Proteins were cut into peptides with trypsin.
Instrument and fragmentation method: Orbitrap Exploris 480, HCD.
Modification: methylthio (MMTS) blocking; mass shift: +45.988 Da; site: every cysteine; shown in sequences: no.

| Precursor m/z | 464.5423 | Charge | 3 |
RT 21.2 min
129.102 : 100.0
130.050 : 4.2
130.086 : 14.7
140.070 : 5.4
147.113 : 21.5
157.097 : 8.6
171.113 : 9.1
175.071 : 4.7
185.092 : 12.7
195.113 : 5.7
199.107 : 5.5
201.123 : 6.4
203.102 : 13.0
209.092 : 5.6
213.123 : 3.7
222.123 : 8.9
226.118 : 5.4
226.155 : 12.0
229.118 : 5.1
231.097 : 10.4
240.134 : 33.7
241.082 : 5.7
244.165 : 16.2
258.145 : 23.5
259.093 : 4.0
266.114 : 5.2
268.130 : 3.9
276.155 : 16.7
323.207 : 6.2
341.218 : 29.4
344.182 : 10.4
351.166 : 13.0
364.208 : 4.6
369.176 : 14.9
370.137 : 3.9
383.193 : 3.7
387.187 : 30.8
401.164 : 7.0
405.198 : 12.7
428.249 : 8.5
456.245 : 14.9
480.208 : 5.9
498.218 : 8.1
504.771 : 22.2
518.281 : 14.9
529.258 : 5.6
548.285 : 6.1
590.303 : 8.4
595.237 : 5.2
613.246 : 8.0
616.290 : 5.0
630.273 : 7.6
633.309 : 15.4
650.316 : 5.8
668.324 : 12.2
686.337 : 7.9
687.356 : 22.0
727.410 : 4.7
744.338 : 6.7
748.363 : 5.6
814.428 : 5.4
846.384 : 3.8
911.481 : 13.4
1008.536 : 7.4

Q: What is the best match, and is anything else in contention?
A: EKEEDQDLEEK
Assignment confidence: 99%
Alternative assignments: none

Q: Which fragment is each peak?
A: y1-H2O = 129.102, b2-H2O = 240.134, b3 = 387.187, b2 = 258.145, y1 = 147.113, y2 = 276.155, y5 = 633.309, y4 = 518.281, b3-H2O = 369.176, y1-NH3 = 130.086, y3++ = 203.102, b3-H2O++ = 185.092, y3 = 405.198, b4-H2O = 498.218, b5-H2O = 613.246, y6-NH3 = 744.338
Further peaks fit a co-eluting peptide: TEKPTSDSPPKEESPPK, charge 4, m/z 464.23; its peaks: b2 = 231.097, y2 = 244.165, y3 = 341.218, y4 = 428.249, b4 = 456.245, y6 = 686.337, y7 = 814.428, b8 = 846.384, y8 = 911.481, y9 = 1008.536